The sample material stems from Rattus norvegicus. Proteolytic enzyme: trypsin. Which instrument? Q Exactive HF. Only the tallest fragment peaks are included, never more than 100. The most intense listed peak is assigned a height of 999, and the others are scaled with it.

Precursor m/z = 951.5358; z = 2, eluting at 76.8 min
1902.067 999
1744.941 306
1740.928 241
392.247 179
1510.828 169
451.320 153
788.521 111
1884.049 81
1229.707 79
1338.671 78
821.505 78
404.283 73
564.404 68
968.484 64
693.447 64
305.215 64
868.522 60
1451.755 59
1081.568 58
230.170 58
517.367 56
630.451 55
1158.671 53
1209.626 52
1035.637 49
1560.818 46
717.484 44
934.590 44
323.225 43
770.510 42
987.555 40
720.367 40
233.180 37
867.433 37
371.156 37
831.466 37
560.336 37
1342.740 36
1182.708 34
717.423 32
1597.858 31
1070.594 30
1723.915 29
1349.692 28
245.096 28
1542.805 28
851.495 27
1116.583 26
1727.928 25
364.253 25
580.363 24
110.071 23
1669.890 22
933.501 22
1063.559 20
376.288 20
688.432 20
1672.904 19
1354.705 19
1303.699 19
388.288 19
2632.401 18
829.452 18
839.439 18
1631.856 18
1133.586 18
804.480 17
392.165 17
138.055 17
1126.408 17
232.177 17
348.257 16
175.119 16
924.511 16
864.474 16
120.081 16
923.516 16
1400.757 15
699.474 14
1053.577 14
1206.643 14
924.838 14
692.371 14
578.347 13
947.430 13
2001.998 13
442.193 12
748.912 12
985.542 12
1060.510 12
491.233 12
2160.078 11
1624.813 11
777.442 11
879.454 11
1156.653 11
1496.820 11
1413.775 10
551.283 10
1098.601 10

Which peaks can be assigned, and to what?
451.320 = y1; 564.404 = y2; 693.447 = y3; 821.505 = y4; 934.590 = y5; 1035.637 = y6; 1182.708 = y7; 1342.740 = y8; 1413.775 = y9; 1510.828 = y10; 392.247 = b1; 560.336 = b3; 720.367 = b4; 867.433 = b5; 968.484 = b6; 1081.568 = b7; 1209.626 = b8; 1338.671 = b9; 1451.755 = b10; 804.480 = y4-NH3; 1063.559 = b7-H2O; 364.253 = a1; 692.371 = a4; 839.439 = a5; 1053.577 = a7; 1902.067 = parent; 120.081 = imm. F; 305.215 = tag ion

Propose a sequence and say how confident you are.
  [TMTpro]-SPAC[Carbamidomethyl]FTLQELK[TMTpro], probability 0.99

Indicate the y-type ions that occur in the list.
y1, y2, y3, y4, y5, y6, y7, y8, y9 and y10.